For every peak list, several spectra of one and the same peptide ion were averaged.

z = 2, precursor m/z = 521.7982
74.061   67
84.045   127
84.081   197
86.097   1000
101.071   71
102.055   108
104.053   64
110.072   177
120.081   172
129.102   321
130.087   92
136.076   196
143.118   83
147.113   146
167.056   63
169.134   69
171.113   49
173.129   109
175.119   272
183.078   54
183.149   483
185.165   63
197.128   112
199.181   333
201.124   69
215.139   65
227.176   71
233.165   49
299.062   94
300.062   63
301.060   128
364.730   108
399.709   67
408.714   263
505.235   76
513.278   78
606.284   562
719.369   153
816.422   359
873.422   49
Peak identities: 74.061 Imm-T, 84.045 Imm-Q-NH3, 86.097 Imm-L/I, 101.071 Imm-Q, 175.119 y1+, 197.128 int IT-H2O, 199.181 a2+, 215.139 int IT, 227.176 b2+, 399.709 y7-H2O++, 408.714 y7++, 505.235 y4+, 606.284 y5+, 719.369 y6+, 816.422 y7+
Best match: LIPITSQN[Deamidated]R, 99%
Modifications: deamidation on N8; Elemental formula: C45H79N13O15; Theoretical neutral mass: 1041.5819 Da; Intensity explained: 54%; Source protein: Glutamate/aspartate import solute-binding protein (gltI, P37902); Order not fixed by the main ion series: S6-N8

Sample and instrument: Source organism: Escherichia coli. The technique used to fragment the peptides was HCD.